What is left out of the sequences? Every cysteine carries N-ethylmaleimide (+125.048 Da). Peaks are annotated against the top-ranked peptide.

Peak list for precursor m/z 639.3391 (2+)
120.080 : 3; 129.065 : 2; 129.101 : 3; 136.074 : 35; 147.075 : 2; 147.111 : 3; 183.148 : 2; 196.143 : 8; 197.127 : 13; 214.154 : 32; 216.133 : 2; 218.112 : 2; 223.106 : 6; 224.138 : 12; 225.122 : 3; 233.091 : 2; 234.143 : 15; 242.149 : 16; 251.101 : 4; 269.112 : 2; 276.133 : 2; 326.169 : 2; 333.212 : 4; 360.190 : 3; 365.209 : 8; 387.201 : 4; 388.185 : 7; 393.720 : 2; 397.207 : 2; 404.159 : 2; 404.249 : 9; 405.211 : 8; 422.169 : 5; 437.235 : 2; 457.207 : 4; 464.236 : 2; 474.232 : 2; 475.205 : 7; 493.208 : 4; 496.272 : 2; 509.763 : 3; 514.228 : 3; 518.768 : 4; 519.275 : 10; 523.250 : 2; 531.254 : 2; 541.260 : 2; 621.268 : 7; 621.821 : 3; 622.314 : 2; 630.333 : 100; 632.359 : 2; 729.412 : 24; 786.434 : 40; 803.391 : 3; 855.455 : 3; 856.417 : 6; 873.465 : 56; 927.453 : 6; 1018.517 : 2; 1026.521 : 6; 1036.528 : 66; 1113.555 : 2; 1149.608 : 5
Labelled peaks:
147.111	y(1)
234.143	y(2)
333.212	y(3)
404.249	y(4)
519.275	y(5)
632.359	y(6)
729.412	y(7)
365.209	y(7)^2
786.434	y(8)
393.720	y(8)^2
873.465	y(9)
437.235	y(9)^2
1036.528	y(10)
518.768	y(10)^2
1149.608	y(11)
242.149	b(2)
405.211	b(3)
129.101	y(1)-H2O
216.133	y(2)-H2O
855.455	y(9)-H2O
1018.517	y(10)-H2O
509.763	y(10)-H2O^2
224.138	b(2)-H2O
225.122	b(2)-NH3
387.201	b(3)-H2O
388.185	b(3)-NH3
474.232	b(4)-H2O
531.254	b(5)-H2O
856.417	b(8)-H2O
927.453	b(9)-H2O
1026.521	b(10)-H2O
1113.555	b(11)-H2O
214.154	a(2)
630.333	precursor-H2O^2
223.106	internal YS-CO
233.091	internal YS-H2O
251.101	internal YS
326.169	internal PID
397.207	internal PIDA
496.272	internal PIDAV
136.074	Y immonium
Best match: QLYSGPIDAVSK, 60%; else QLYSGPLDAVSK, 35%
The sequence fits with Ile and with Leu.
Precursor neutral mass: 1276.664 Da

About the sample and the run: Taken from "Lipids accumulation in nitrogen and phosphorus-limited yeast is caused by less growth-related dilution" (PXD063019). The study covers Yarrowia lipolytica and Rhodotorula toruloides. Sample details: strain: IFO0880; material: cells; method: label-free data-dependent acquisition, Orbitrap Fusion Lumos. Digestion of the proteins employed trypsin. Fragmentation by HCD.